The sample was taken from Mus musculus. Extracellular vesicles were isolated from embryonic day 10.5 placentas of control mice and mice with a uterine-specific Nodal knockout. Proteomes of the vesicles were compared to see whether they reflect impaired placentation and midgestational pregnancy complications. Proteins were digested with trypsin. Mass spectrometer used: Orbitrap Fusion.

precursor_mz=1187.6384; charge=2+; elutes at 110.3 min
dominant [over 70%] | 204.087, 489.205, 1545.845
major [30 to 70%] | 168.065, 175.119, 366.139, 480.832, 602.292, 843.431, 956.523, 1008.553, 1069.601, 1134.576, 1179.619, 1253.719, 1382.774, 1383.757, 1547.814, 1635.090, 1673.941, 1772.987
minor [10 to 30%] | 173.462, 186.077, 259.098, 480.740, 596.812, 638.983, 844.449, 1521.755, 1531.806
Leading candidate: MVEEIVKYEALLLTHETSIR
Conf.: firm, 99%
Modifications: none | Molecular formula: C106H176N26O33S | Precursor mass error: +0.4 ppm | Matched intensity: 61% | Backbone bonds with an ion: 11 of 19 | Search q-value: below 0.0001 | Source protein: Fibrinogen gamma chain (Fgg, Q8VCM7) | Location: 114-133 | Precursor neutral mass: 2373.262 Da | Order not shown by the fragments: M1-E4, T14-I19
Annotated peaks:
175.12	y1
843.43	y7
956.52	y8
1069.60	y9
1253.72	y11
1382.77	y12
1545.85	y13
1673.94	y14
1772.99	y15
489.21	b4
602.29	b5
596.81	b10²⁺
1531.81	b13
259.10	EE internal
844.45	y7 isotope
1383.76	y12 isotope